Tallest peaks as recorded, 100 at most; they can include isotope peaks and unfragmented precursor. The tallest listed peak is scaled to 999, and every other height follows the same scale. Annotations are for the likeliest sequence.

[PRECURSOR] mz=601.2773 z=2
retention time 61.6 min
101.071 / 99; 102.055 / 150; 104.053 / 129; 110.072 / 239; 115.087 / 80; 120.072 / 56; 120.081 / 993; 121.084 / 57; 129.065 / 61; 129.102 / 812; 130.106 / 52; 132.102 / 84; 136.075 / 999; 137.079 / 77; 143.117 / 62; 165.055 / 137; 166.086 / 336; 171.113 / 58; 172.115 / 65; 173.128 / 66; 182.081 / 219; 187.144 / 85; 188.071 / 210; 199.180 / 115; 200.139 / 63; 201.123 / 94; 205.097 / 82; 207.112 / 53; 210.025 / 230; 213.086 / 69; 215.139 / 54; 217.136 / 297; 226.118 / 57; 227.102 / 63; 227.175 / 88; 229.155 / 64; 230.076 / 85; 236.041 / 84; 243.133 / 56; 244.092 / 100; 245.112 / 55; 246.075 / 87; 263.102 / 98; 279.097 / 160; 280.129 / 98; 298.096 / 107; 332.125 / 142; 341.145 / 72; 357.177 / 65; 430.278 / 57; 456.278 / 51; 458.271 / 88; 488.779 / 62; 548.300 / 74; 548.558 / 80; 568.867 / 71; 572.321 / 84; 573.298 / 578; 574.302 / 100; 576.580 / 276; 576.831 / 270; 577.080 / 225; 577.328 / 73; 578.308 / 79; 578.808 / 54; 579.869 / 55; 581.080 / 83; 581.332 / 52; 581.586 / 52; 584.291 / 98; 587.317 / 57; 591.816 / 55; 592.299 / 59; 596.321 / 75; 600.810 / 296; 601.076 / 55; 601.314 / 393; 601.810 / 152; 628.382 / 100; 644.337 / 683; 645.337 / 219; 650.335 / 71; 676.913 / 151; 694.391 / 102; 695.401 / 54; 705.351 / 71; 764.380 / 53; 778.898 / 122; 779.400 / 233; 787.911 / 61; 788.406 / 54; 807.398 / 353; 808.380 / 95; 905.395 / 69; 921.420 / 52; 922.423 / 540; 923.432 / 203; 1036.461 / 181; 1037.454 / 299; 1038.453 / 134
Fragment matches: y1 166.086, y2 280.129, b4 458.271, b5 573.298, b6 644.337, b7 807.398, b8 922.423, b9 1036.461, y2-NH3 263.102, b8-NH3 905.395, a4 430.278, a7 779.400, Imm-F 120.081, Imm-Y 136.075, Imm-F 13C 121.084, Imm-Y 13C 137.079, b5 13C 574.302, b6 13C 645.337, b8 13C 923.432
ID: RTSIDAYDNF
Assignment confidence: very high
Mods: none; Formula: C52H76N14O19; Error: -0.9 ppm; Intensity explained: 39%; Cleavages seen: 6 of 9; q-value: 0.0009; Protein match: Clathrin heavy chain 1 (CLTC, Q00610); Protein's organism: Homo sapiens; Precursor neutral mass: 1200.540 Da

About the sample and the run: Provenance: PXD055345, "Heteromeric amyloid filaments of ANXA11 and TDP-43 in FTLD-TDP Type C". Taxonomy: Homo sapiens. Conditions of this sample: material: prefrontal cortex, sarkosyl-insoluble filament extract; clinical group: FTLD-TDP type C; extract: sarkosyl-insoluble, chymotrypsin digest; fraction: 1. The protease here was chymotrypsin. Instrument: Q Exactive Plus (fragmentation by HCD).